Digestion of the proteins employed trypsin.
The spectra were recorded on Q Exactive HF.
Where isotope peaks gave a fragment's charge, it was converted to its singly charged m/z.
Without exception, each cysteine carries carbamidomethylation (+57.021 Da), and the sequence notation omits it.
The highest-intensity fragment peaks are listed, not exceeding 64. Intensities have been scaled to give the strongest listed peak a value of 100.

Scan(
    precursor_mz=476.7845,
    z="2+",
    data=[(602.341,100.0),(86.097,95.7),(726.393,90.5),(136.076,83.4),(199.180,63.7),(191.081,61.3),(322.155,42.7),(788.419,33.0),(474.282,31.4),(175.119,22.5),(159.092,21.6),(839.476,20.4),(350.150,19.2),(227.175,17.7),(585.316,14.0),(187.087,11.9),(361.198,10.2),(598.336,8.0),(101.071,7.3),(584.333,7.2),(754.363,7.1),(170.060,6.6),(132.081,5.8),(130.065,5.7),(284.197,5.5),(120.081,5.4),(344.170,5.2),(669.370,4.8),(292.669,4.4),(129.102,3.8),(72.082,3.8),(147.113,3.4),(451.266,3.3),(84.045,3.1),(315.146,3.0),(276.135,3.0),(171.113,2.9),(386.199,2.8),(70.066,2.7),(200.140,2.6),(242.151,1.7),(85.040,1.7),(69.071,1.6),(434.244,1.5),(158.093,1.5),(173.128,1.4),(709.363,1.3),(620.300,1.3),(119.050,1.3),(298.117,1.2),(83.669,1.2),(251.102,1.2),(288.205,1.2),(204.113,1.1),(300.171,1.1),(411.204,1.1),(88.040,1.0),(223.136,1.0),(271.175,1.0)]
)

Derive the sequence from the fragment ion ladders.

Given a precursor m/z of 476.7845 and a charge of 2+, the neutral mass equals 951.554 Da.

Reading from the C-terminal end, the y series starts at water plus a proton (19.018):
y1 175.119: +156.101 = R
y2 288.205: +113.086 = L/I
y3 451.266: +163.061 = Y
y4 598.336: +147.070 = F
y5 669.370: +71.034 = A
y6 726.393: +57.023 = G
y7 839.476: +113.083 = L/I
Intact peptide (MH+) less the final y ion: 113.09 = L/I

b series read N-terminus first; origin at a proton (1.007):
b2 227.175: +226.168 = a gap consistent with L/I + L/I
b3 284.197: +57.022 = G

The matching peptide is ILGAFYLR; 951.554 Da is its calculated mass. The steps do not tell L from I, so the letters chosen there are not shown by the ladders.

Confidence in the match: high
Matched peaks: imm(L/I) = 86.097, y6 = 726.393, imm(Y) = 136.076, a2 = 199.180, y1 = 175.119, y7 = 839.476, b2 = 227.175, y4 = 598.336, b3 = 284.197, imm(F) = 120.081, y5 = 669.370, y3 = 451.266, internal GAF = 276.135, internal LG = 171.113, internal LGA = 242.151, y3-NH3 = 434.244, y1-NH3 = 158.093, y6-NH3 = 709.363, y2 = 288.205, y2-NH3 = 271.175